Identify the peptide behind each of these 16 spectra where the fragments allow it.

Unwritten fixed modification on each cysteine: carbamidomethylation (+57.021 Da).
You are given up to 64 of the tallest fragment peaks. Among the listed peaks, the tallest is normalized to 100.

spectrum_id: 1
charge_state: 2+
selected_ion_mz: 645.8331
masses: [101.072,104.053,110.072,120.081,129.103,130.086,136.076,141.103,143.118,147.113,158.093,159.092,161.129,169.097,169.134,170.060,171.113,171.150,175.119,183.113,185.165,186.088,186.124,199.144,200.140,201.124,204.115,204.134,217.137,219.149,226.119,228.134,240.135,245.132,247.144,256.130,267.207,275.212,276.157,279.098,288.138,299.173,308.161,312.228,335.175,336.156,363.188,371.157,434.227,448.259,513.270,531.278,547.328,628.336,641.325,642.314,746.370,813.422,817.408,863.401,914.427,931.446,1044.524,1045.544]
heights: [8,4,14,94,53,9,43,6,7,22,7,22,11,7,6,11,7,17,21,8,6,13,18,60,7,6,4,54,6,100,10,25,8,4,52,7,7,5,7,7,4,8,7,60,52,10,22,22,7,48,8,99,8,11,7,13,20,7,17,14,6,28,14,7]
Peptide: unidentified

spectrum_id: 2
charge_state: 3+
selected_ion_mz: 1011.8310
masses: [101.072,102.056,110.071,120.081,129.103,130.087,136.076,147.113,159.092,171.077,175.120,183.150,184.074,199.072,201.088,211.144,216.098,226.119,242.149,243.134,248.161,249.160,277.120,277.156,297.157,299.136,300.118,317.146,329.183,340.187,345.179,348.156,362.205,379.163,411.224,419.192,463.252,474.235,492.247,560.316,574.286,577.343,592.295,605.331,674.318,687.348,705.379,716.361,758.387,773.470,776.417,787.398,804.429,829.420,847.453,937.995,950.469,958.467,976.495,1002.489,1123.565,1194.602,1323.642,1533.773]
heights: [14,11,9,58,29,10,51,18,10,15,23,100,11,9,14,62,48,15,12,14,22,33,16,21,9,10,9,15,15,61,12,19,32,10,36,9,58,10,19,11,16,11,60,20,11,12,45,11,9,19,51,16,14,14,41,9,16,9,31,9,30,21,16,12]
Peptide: LYTNIQAYSQTSEPIEAFEAAIETNTK via the M+1 peak, probability 98%
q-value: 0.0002
Order not shown by the fragments: L1-Y2, T3-N4, Q6-A7, Y8-E13, P14-I15
Fragment annotation: 183.150: internal PI-28 | 211.144: internal PI | 340.187: internal EPI | 592.295: y5 | 120.081: F immonium | 463.252: y4 | 136.076: Y immonium | 776.417: y7 | 216.098: internal TN | 705.379: y6 | 847.453: y8 | 411.224: internal PIEA | 249.160: a2 | 362.205: y3 | 976.495: y9 | 1123.565: y10 | 129.103: y1-18 | 248.161: y2 | 277.156: b2 | 1194.602: y11 | 605.331: b5 | 492.247: b4 | 348.156: internal EAF | 147.113: y1 | 277.120: internal FE | 574.286: y5-18 | 1323.642: y12 | 787.398: b7-17 | 950.469: b8-17 | 329.183: internal TNI | 317.146: internal SQT | 243.134: internal IE | 101.072: Q immonium | 201.088: internal EA | 804.429: b7 | 242.149: internal IQ | 1533.773: y14 | 345.179: y3-17 | 716.361: b6-17 | 102.056: E immonium | 379.163: internal YTN | 299.136: internal SQT-18 | 474.235: b4-18 | 130.087: y1-17 | 419.192: internal AFEA | 758.387: y14-18^2

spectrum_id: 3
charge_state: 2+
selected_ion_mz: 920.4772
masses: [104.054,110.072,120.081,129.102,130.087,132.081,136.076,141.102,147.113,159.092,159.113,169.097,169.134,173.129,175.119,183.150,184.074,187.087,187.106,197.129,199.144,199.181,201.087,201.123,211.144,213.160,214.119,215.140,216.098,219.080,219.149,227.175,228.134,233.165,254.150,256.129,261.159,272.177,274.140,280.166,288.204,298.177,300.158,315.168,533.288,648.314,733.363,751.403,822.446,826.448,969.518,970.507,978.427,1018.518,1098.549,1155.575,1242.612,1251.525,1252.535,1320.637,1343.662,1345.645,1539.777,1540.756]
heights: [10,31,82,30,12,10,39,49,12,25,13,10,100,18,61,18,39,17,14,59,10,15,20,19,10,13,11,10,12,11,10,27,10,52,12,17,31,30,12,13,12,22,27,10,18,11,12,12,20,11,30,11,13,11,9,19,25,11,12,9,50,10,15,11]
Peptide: LWPVTSGEFANTTFIR via the M+1 peak, probability 99%
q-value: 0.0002
Order not shown by the fragments: L1-W2, P3-V4, N11-F14
Fragment annotation: 120.081: F immonium | 175.119: y1 | 1343.662: y12 | 969.518: y8 | 272.177: a2 | 1242.612: y11 | 159.092: W immonium | 298.177: internal PVT | 822.446: y7 | 1155.575: y10 | 1539.777: y14 | 280.166: internal PVT-18 | 751.403: y6 | 288.204: y2 | 1098.549: y9

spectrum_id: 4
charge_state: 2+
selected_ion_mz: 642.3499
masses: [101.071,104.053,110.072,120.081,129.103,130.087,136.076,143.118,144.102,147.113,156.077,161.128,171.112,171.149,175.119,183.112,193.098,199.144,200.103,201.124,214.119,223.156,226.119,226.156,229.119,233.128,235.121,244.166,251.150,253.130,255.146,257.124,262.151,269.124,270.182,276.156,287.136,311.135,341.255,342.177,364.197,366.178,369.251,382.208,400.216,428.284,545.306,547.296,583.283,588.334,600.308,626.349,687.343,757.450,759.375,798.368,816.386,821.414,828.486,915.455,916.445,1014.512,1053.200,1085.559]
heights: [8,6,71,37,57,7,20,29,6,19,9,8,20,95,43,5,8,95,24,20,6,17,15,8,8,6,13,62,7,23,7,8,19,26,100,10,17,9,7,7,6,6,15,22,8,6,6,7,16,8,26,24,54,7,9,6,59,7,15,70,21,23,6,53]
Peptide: VVAVVESPQGE(me)R, probability 80%
Fragment annotation: 270.182: b3 | 199.144: b2 | 171.149: a2 | 915.455: y8 | 816.386: y7 | 687.343: y6 | 1085.559: y10 | 175.119: y1 | 143.118: internal VA-28 | 600.308: y5 | 171.112: internal VA | 201.124: internal VE-28 | 583.283: y5-17 | 226.119: internal PQ | 369.251: b4 | 101.071: Q immonium | 229.119: internal VE | 341.255: a4 | 798.368: y7-18

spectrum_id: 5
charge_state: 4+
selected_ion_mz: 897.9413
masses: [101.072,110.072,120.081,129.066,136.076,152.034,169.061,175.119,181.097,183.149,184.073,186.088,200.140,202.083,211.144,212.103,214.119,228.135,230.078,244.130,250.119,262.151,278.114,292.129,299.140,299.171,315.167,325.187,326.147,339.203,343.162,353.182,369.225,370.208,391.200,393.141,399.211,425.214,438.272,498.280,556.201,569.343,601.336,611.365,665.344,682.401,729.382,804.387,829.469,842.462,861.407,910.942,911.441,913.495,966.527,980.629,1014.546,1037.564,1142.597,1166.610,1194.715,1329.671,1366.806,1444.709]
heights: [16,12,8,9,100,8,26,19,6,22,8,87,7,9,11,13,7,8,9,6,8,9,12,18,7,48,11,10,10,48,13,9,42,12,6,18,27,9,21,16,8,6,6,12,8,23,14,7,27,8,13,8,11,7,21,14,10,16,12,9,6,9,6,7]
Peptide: GQLAPIQVYQYYNDLVNYDYEAHFALVHSR via the M+2 peak, probability 80%; or GQLAPIQVYQYYN(deam)DLVNYDYEAHFALVHSR via the M+1 peak, probability 10%
A deamidated peptide is hard to tell from a heavier isotope of the unmodified one.
Fragment annotation, taking the likeliest candidate: 136.076: Y immonium | 186.088: b2 | 299.171: b3 | 339.203: internal PIQ | 399.211: y3 | 829.469: y7 | 169.061: b2-17 | 682.401: y6 | 183.149: internal PI-28 | 966.527: y8 | 438.272: internal PIQV | 175.119: y1 | 292.129: internal YQ | 393.141: internal YND | 101.072: Q immonium | 498.280: y4 | 1037.564: y9 | 861.407: y14^2 | 343.162: internal NDL | 611.365: y5 | 370.208: b4 | 110.072: H immonium | 278.114: internal YN | 911.441: y15^2+i | 211.144: internal PI | 1329.671: y11 | 262.151: y2 | 202.083: internal ND-28 | 1166.610: y10 | 353.182: b4-17 | 230.078: internal ND | 910.942: y15^2 | 120.081: F immonium | 250.119: internal YN-28 | 665.344: y11^2 | 556.201: internal YYND | 228.135: y6^3 | 804.387: y13^2 | 214.119: internal VN | 1444.709: y12 | 601.336: internal PIQVY | 391.200: internal QVY

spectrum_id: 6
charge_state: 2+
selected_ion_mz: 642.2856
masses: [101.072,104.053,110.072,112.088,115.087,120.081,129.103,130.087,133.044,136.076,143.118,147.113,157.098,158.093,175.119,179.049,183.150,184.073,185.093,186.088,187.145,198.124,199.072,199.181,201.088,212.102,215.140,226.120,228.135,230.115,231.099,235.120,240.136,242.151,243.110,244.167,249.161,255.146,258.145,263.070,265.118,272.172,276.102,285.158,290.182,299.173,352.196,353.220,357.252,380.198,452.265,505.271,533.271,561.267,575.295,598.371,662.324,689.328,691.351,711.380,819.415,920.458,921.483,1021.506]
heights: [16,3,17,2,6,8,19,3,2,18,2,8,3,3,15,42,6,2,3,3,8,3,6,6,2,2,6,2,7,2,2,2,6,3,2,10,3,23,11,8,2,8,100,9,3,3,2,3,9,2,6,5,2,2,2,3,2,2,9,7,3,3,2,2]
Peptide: not identified

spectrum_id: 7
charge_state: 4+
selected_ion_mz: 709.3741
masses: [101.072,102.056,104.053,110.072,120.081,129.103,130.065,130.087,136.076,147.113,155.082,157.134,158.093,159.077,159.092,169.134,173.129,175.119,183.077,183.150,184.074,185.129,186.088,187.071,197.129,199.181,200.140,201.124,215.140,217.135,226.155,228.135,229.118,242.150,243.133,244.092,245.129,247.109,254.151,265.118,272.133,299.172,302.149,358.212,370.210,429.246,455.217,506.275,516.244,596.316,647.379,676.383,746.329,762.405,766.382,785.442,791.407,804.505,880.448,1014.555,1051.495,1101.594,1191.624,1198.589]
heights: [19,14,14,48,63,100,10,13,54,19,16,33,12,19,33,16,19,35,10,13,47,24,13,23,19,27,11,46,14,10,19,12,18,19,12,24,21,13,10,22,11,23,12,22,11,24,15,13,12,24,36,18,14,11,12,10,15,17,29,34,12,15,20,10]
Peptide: RDPVQIPAHPGFESLDLSIDPFLE(me)K, probability 35%
Fragment annotation: 129.103: y1-18 | 120.081: F immonium | 110.072: H immonium | 647.379: y5 | 1014.555: b9 | 880.448: b16^2 | 429.246: y7-18^2 | 596.316: b5 | 358.212: internal PFL | 147.113: y1 | 101.072: Q immonium | 102.056: E immonium | 130.087: y1-17 | 302.149: internal PGF | 766.382: b14^2 | 762.405: y6 | 272.133: b2

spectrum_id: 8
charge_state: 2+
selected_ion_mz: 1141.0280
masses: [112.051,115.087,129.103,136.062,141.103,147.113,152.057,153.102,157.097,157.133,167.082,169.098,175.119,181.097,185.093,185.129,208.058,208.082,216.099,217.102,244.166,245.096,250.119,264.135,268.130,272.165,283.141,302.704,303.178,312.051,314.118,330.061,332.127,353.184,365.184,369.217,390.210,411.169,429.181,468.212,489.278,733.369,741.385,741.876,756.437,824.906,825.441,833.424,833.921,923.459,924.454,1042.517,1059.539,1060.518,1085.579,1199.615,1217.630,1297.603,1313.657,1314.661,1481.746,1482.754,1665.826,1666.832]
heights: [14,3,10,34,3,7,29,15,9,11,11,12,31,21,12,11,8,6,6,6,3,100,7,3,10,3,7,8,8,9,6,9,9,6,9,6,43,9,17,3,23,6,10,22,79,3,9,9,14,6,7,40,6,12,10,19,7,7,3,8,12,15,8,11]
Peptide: AISPM(ox)PSPANGGPYS(ph)PGLVSQR via the M+2 peak, probability 99%
Order not shown by the fragments: A1-I2, S3-P4, M5-N10, G11-S15, P16-L18
Fragment annotation: 756.437: y7 | 390.210: y3 | 175.119: y1 | 489.278: y4 | 1199.615: y12-98 | 429.181: internal SPM(ox)P | 1482.754: y15-98+i | 833.921: y17-98^2+i | 1481.746: y15-98 | 157.133: a2 | 185.129: b2 | 1666.832: y17-98+i | 741.385: y15-98^2 | 1085.579: y10-98 | 833.424: y17-98^2 | 332.127: internal SPM(ox) | 303.178: y2 | 1665.826: y17-98 | 1314.661: y13-98+i | 283.141: internal PAN | 1297.603: y12 | 314.118: internal SPM(ox)-18 | 369.217: b4 | 353.184: internal PSPA | 244.166: a3 | 1313.657: y13-98

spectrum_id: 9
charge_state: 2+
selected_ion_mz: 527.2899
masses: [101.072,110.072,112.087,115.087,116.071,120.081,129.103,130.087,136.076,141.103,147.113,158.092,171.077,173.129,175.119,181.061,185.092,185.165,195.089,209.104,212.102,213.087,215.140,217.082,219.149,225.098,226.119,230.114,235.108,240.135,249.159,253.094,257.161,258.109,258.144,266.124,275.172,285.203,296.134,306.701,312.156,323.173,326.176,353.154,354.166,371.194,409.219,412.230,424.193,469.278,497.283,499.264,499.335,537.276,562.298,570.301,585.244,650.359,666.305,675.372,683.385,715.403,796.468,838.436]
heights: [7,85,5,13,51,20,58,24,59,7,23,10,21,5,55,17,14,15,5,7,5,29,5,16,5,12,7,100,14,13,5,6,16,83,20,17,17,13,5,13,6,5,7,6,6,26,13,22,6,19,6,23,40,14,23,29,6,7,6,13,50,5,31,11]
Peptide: NE(me)LLASHQK, probability 90%
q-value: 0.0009
Order not shown by the fragments: N1-E2
Fragment annotation: 230.114: a2 | 110.072: H immonium | 258.109: b2 | 129.103: y1-18 | 683.385: y6 | 796.468: y7 | 570.301: y5 | 371.194: b3 | 130.087: y1-17 | 499.264: y4 | 147.113: y1 | 412.230: y3 | 258.144: y2-17 | 275.172: y2 | 266.124: internal HQ | 257.161: y2-18 | 409.219: internal LASH | 225.098: internal SH | 101.072: Q immonium | 354.166: b3-17 | 424.193: internal ASHQ | 296.134: internal ASH

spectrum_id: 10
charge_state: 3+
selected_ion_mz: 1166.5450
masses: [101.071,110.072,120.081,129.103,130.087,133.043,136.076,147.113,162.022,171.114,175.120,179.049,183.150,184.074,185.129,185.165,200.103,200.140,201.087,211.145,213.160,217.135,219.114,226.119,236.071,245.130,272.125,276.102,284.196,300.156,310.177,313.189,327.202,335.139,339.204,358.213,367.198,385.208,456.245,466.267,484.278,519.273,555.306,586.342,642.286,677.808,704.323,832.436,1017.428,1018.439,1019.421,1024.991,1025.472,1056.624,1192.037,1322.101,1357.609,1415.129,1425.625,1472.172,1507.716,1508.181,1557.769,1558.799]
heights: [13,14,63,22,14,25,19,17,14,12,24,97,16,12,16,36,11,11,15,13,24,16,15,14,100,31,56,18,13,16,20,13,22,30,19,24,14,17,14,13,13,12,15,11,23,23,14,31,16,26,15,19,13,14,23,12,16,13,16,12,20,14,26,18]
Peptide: unknown

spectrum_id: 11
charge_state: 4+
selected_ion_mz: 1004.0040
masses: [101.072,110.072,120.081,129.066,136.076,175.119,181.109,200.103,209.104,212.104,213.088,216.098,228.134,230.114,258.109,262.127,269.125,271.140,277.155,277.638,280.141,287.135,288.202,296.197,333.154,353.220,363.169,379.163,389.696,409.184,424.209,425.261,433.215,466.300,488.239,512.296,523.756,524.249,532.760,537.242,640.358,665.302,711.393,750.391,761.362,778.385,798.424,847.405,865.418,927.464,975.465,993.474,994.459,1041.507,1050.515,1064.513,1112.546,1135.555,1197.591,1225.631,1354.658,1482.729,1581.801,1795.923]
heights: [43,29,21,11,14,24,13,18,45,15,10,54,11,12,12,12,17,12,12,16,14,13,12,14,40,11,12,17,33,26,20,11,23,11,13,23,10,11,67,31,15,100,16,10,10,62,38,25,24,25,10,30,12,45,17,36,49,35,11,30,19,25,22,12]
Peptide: HAAEQQLSQAAQTNFSQYLVTLVQELANESAQSHIR via the M+2 peak, probability 70%; or HAAEQQLSQAAQTN(deam)FSQYLVTLVQELANESAQSHIR via the M+1 peak, probability 20%
A deamidated peptide is hard to tell from a heavier isotope of the unmodified one.
Fragment annotation, taking the likeliest candidate: 665.302: b6 | 532.760: b10^2 | 778.385: b7 | 216.098: internal SQ | 1112.546: y10 | 209.104: b2 | 1041.507: y9 | 101.072: Q immonium | 333.154: b6^2 | 798.424: y7 | 1064.513: b10 | 1135.555: b11 | 389.696: b7^2 | 537.242: b5 | 1225.631: y11 | 993.474: b9 | 110.072: H immonium | 409.184: b4 | 847.405: b8-18 | 1482.729: y13 | 927.464: y8 | 865.418: b8 | 175.119: y1 | 512.296: y4 | 433.215: b8^2 | 1581.801: y14 | 120.081: F immonium | 424.209: b8-18^2 | 200.103: internal QA | 269.125: b5^2 | 379.163: internal SQY | 711.393: y6 | 640.358: y5 | 212.104: internal QT-18 | 280.141: b3 | 136.076: Y immonium | 287.135: internal SQA | 181.109: a2 | 488.239: b9-18^2 | 262.127: b3-18 | 258.109: internal EQ | 271.140: internal QAA | 277.155: internal YL | 288.202: y2 | 363.169: internal TNF | 1795.923: y16 | 230.114: internal QT | 425.261: y3 | 524.249: b10-17^2 | 228.134: internal VQ | 975.465: b9-18 | 761.362: b7-17 | 523.756: b10-18^2 | 750.391: a7

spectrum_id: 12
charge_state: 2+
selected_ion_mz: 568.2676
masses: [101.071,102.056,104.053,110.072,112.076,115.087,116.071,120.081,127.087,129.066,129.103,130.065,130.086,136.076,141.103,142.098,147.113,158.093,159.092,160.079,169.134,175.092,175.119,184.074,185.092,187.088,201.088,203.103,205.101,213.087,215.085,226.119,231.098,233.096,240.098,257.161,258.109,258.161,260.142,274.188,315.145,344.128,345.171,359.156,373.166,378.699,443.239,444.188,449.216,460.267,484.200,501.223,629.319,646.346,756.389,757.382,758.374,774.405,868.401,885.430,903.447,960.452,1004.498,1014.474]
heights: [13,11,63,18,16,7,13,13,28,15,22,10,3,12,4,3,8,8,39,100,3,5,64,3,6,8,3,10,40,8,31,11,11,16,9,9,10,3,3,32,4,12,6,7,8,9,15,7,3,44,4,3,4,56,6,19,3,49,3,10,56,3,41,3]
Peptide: MTEQWWVR, probability 99%
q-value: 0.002
Order not shown by the fragments: none
Fragment annotation: 175.119: y1 | 104.053: M immonium | 646.346: y4 | 903.447: y6 | 774.405: y5 | 460.267: y3 | 1004.498: y7 | 205.101: a2 | 159.092: W immonium | 274.188: y2 | 215.085: b2-18 | 757.382: y5-17 | 233.096: b2 | 443.239: y3-17 | 101.071: Q immonium | 344.128: b3-18 | 102.056: E immonium | 231.098: internal TE | 258.109: internal EQ | 885.430: y6-18 | 203.103: internal TE-28 | 257.161: y2-17 | 240.098: internal EQ-18 | 373.166: internal WW | 213.087: internal TE-18 | 158.093: y1-17 | 359.156: internal TEQ | 444.188: internal EQW | 345.171: internal WW-28 | 629.319: y4-17 | 315.145: internal QW | 501.223: internal QWW

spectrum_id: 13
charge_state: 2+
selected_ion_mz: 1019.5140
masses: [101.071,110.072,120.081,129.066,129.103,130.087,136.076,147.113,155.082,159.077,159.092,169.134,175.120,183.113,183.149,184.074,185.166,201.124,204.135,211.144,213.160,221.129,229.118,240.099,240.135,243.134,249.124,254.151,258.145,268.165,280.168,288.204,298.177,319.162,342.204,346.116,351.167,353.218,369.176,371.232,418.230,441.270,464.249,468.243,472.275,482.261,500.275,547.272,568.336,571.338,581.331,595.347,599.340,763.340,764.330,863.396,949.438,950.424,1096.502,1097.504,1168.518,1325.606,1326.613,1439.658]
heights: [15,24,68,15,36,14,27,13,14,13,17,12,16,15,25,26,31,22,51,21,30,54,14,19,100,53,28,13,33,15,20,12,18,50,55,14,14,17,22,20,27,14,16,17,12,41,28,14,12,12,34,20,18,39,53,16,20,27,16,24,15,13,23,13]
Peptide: GTVLEVLGTAFSVGCQ(deam)VDGK, probability 98%
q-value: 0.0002
Order not shown by the fragments: G1-T2, G8-T9, G14-C15
Fragment annotation: 240.135: b3-18 | 120.081: F immonium | 342.204: internal VLE | 764.330: y7 | 243.134: internal LE | 204.135: y2 | 319.162: y3 | 482.261: b5-18 | 129.103: y1-18 | 581.331: b6-18 | 258.145: b3 | 185.166: internal VL-28 | 213.160: internal VL | 500.275: b5 | 418.230: y4 | 950.424: y9 | 1097.504: y10 | 1326.613: y13 | 201.124: internal TV | 371.232: b4 | 599.340: b6 | 353.218: b4-18 | 863.396: y8 | 183.113: internal TV-18 | 1168.518: y11 | 441.270: internal VLEV | 130.087: y1-17 | 229.118: internal EV | 547.272: y5 | 159.077: b2 | 147.113: y1 | 472.275: a5

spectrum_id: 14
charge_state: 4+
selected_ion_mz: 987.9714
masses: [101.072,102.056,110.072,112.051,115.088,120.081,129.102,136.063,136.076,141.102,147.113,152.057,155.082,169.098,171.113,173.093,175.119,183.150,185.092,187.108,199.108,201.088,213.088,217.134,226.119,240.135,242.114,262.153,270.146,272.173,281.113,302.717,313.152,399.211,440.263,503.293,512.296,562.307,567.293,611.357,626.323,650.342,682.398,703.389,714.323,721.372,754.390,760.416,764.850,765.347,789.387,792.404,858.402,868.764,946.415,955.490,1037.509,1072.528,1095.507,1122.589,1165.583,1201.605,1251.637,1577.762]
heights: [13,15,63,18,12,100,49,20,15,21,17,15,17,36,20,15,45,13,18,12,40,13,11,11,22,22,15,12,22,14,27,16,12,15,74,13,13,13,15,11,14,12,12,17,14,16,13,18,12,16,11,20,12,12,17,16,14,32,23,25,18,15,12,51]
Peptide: TPS(ph)PNNRVPATTETASVASLSAHPQSAVSSEASMGSLAR via the M+2 peak, probability 80%
Fragment annotation: 110.072: H immonium | 1577.762: y16 | 175.119: y1 | 199.108: b2 | 1072.528: y22^2 | 1095.507: y11 | 270.146: internal PAT | 792.404: y8 | 171.113: a2 | 1165.583: y24^2 | 946.415: b8 | 765.347: b14-17^2 | 721.372: y7 | 102.056: E immonium | 714.323: b13-18^2 | 101.072: Q immonium | 503.293: y5 | 313.152: internal PQS | 764.850: b14-18^2 | 1251.637: y26^2 | 789.387: y16^2

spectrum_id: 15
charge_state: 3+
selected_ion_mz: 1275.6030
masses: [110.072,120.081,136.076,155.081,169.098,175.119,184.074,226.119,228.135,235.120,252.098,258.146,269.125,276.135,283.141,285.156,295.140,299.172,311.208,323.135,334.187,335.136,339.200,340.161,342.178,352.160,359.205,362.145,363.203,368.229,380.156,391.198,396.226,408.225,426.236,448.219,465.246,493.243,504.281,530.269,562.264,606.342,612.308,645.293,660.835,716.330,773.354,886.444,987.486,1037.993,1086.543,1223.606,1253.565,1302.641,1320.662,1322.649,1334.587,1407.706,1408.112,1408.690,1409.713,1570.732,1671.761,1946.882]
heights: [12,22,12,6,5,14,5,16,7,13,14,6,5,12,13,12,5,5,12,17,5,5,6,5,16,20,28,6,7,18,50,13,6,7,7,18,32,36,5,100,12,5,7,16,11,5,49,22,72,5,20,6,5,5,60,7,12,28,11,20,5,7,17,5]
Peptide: INGPAGLSNSVFYN(deam)DEAGAFQTYSPHVTLGADGNPSR, probability 55%; or INGPAGLSNSVFYNDEAGAFQTYSPHVTLGADGNPSR via the M+1 peak, probability 25%
A deamidated peptide is hard to tell from a heavier isotope of the unmodified one.
Fragment annotation, taking the likeliest candidate: 530.269: y5 | 987.486: y10 | 1320.662: b13 | 773.354: y8 | 493.243: b6-17 | 1407.706: y14 | 359.205: y3 | 120.081: F immonium | 886.444: y9 | 1086.543: y11 | 448.219: internal NSVF | 645.293: y6 | 226.119: internal GPA | 342.178: y3-17 | 175.119: y1 | 283.141: internal GPAG | 235.120: internal PH | 1334.587: y25^2 | 110.072: H immonium | 276.135: internal FQ | 285.156: b3 | 136.076: Y immonium | 660.835: y13^2 | 1408.112: y26^2 | 1570.732: y15 | 612.308: y12^2 | 426.236: internal PAGLS | 228.135: b2 | 258.146: internal GLS | 1223.606: y12 | 339.200: internal PAGL | 155.081: internal GP | 340.161: internal NGPA | 269.125: internal NGP | 1302.641: b13-18 | 169.098: internal PA | 334.187: internal PHV | 1037.993: y20^2 | 716.330: y7

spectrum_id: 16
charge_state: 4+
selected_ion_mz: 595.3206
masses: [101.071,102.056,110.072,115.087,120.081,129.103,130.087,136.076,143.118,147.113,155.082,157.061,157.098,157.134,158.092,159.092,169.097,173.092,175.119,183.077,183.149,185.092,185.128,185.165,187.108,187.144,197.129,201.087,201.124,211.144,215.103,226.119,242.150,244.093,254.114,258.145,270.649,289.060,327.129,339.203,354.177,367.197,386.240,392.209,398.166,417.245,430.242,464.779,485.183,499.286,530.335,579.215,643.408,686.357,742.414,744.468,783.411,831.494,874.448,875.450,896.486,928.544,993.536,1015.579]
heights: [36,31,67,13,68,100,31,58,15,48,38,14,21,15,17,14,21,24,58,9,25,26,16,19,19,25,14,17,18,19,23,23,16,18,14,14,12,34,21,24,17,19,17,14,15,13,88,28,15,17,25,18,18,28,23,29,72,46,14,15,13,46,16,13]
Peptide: EAALLVAHDATKYPLPGAQPTGR via the M+2 peak, probability 90%
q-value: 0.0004
Order not shown by the fragments: E1-A2, A3-L15, G17-Q19, P20-G22
Fragment annotation: 430.242: y4 | 783.411: y8 | 110.072: H immonium | 175.119: y1 | 136.076: Y immonium | 101.071: Q immonium | 102.056: a1 | 686.357: y7 | 173.092: a2 | 339.203: internal LPGA | 226.119: internal PGA | 367.197: b4-18 | 201.087: b2 | 354.177: internal PGAQ | 158.092: y1-17 | 392.209: y8^2 | 254.114: b3-18 | 270.649: y5-18^2 | 183.077: b2-18

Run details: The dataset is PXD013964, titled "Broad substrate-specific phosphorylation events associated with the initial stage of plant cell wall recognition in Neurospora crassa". The biological source of the sample is Neurospora crassa. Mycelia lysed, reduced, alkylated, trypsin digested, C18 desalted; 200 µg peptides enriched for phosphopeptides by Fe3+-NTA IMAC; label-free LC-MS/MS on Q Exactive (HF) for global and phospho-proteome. The proteins were cleaved with trypsin.